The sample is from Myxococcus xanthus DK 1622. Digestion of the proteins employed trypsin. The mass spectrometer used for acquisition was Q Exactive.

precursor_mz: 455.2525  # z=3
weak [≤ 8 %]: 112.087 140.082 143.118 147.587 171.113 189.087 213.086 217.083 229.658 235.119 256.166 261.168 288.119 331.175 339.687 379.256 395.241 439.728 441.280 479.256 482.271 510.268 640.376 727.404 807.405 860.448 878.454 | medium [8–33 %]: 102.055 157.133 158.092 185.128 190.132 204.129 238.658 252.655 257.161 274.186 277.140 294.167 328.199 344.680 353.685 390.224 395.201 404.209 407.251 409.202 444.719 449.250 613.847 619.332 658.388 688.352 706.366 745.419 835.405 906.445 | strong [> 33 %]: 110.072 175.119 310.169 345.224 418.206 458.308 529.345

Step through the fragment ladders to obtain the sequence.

The precursor has m/z 455.2525 and charge 3+, which gives a neutral mass of 1362.736 Da.

y-ion series, C-terminus onward, starting at 19.018 (water plus a proton):
y1 175.119: +156.101 = R
y2 274.186: +99.067 = V
y3 345.224: +71.038 = A
y4 458.308: +113.084 = L/I
y5 529.345: +71.037 = A
y6 658.388: +129.043 = E
y7 745.419: +87.031 = S
y8 860.448: +115.029 = D
Intact peptide (MH+) less the final y ion: 503.29 = a stretch that the mass alone does not identify

b series, read from the N-terminus, starting from a proton (1.007):
b2 294.167: +293.160 = tentatively H + R, order unknown
b3 407.251: +113.084 = L/I
b5 619.332: +212.081 = tentatively D + P, order unknown
b6 706.366: +87.034 = S
b7 835.405: +129.039 = E
b8 906.445: +71.040 = A

From b 407.251, y 860.448 and the neutral mass: 97.05 = P

Partial sequence: <gap 293.160>LPDSEALAVR. Any L could be I.

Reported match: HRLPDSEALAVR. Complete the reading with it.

The gap of 293.160 is HR, calculated 293.160.
The peptide's calculated mass is 1362.737 Da.

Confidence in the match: secure
Annotation:
| m/z | ion |
|---|---|
| 102.055 | imm(E) |
| 110.072 | imm(H) |
| 112.087 | imm(R-17) |
| 143.118 | internal-AV-28 |
| 147.587 | b2^2 |
| 157.133 | internal-AL-28 |
| 158.092 | y1-17 |
| 171.113 | internal-AV |
| 175.119 | y1 |
| 185.128 | internal-AL |
| 189.087 | internal-SE-28 |
| 204.129 | b3^2 |
| 213.086 | internal-PD |
| 217.083 | internal-SE |
| 229.658 | y4^2 |
| 252.655 | b4^2 |
| 256.166 | internal-ALA |
| 257.161 | y2-17 |
| 274.186 | y2 |
| 277.140 | b2-17 |
| 288.119 | internal-SEA |
| 294.167 | b2 |
| 310.169 | b5^2 |
| 328.199 | y3-17 |
| 344.680 | b6-18^2 |
| 345.224 | y3 |
| 353.685 | b6^2 |
| 379.256 | a3 |
| 390.224 | b3-17 |
| 407.251 | b3 |
| 409.202 | b7-18^2 |
| 418.206 | b7^2 |
| 441.280 | y4-17 |
| 444.719 | b8-18^2 |
| 449.250 | precursor-18^3 |
| 458.308 | y4 |
| 479.256 | y9^2 |
| 482.271 | internal-RLPD |
| 510.268 | b9^2 |
| 529.345 | y5 |
| 613.847 | y11^2 |
| 619.332 | b5 |
| 640.376 | y6-18 |
| 658.388 | y6 |
| 688.352 | b6-18 |
| 706.366 | b6 |
| 727.404 | y7-18 |
| 745.419 | y7 |
| 807.405 | a7 |
| 835.405 | b7 |
| 860.448 | y8 |
| 906.445 | b8 |